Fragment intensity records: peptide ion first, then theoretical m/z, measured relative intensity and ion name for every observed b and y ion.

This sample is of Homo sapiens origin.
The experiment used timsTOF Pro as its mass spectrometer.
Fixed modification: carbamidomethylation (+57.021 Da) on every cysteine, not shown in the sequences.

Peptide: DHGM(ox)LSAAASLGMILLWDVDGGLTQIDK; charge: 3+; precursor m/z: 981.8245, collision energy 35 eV
'564.261','10000' b12 2+
'580.793','9639' y11 2+
'604.330','5684' y5
'629.781','3093' b13 2+
'686.323','6045' b14 2+
'742.865','7842' b15 2+
'799.407','7700' b16 2+
'831.457','9136' y8
'870.377','4172' b9
'892.447','6260' b17 2+
'937.490','5034' y17 2+
'946.484','3237' y9
'999.495','2014' b19 2+
'1045.552','6260' y10
'1057.008','3958' b20 2+
'1070.494','4963' b11
'1160.579','4390' y11
'1346.659','2590' y12

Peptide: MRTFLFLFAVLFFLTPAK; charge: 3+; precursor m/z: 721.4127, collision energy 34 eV
'412.239','7065' y7 2+
'468.781','10000' y8 2+
'528.789','10000' b8 2+
'564.307','3833' b9 2+
'613.841','5571' b10 2+
'649.349','3892' b5
'823.471','7246' y7
'887.521','1976' y15 2+
'936.555','6646' y8
'1056.570','3413' b8
'1106.661','1857' y10
'1226.675','659' b10

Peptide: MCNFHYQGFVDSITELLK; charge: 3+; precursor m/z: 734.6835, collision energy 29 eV
'345.628','5107' b5 2+
'402.247','7021' y7 2+
'406.121','4946' b3
'502.324','5317' y4
'593.234','4626' b9 2+
'603.371','5264' y5
'642.768','5693' b10 2+
'690.249','1329' b5
'803.487','10000' y7
'918.514','9468' y8
'955.986','5371' y16 2+
'981.371','532' b7
'1017.583','2128' y9
'1036.001','5215' y17 2+
'1221.672','3403' y11

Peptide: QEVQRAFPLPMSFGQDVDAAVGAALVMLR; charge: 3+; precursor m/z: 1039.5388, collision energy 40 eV
'643.368','5986' y13 2+
'700.882','5776' y14 2+
'702.433','5425' y6
'712.374','6196' b6
'794.901','7676' b14 2+
'858.930','10000' b15 2+
'859.442','5913' b7
'1129.587','7041' y22 2+

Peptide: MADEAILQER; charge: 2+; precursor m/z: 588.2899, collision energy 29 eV
'304.162','9326' y2
'318.112','5396' b3
'432.220','3821' y3
'447.154','5674' b4
'518.192','6460' b5
'545.304','3428' y4
'631.276','3821' b6
'658.388','10000' y5
'729.425','7979' y6
'858.468','3877' y7
'973.495','4045' y8
'1044.532','1854' y9

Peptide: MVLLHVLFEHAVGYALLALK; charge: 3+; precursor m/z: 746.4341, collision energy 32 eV
'457.284','4270' b4
'557.402','10000' y5
'594.343','7485' b5
'645.855','3274' b11 2+
'695.389','4094' b12 2+
'791.503','7778' y7
'806.496','4329' b7
'840.950','4443' b15 2+
'848.524','3977' y8
'947.551','4678' y17 2+
'989.553','4854' b18 2+
'1018.630','6958' y10
'1053.627','4736' y19 2+

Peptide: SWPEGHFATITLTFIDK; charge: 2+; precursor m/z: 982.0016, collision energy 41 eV
'375.224','5693' y3
'522.292','7153' y4
'623.340','8540' y5
'694.294','7539' b6
'837.472','10000' y7
'841.363','4307' b7
'950.556','5156' y8
'1122.641','5156' y10